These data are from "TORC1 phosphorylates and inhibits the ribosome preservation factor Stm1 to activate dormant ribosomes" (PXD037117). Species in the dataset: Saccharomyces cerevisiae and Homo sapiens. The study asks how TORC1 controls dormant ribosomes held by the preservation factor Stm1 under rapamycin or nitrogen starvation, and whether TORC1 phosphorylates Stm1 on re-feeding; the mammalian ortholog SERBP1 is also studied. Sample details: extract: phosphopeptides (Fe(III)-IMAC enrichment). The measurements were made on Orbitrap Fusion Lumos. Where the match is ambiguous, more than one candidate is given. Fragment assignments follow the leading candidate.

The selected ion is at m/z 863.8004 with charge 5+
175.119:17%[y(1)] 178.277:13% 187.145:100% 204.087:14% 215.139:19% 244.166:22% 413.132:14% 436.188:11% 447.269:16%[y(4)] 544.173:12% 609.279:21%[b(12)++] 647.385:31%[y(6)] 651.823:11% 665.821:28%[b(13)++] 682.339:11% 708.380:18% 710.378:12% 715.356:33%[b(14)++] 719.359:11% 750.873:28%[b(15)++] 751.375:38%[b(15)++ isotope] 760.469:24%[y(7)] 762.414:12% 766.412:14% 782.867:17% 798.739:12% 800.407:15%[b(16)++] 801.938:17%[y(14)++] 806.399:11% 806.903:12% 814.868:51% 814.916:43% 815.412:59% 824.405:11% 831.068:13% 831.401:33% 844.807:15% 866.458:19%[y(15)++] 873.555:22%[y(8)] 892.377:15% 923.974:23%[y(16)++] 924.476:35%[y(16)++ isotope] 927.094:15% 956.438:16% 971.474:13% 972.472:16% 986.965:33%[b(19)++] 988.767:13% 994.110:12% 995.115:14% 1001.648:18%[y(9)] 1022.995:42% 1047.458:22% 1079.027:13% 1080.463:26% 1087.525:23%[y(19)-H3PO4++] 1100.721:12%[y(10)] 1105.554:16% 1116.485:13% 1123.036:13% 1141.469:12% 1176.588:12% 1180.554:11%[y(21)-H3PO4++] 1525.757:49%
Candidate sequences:
1. C(+57.02)GSGPVHISGQHLVAVEEDAES(+79.97)EDEEEEDVKLLSISGKR, probability 0.99
PTMs: carbamidomethylation on C1 and phosphorylation on S22 | Monoisotopic mass: 4313.9635 Da | Precursor mass error: +0.5 ppm | Explained intensity: 34%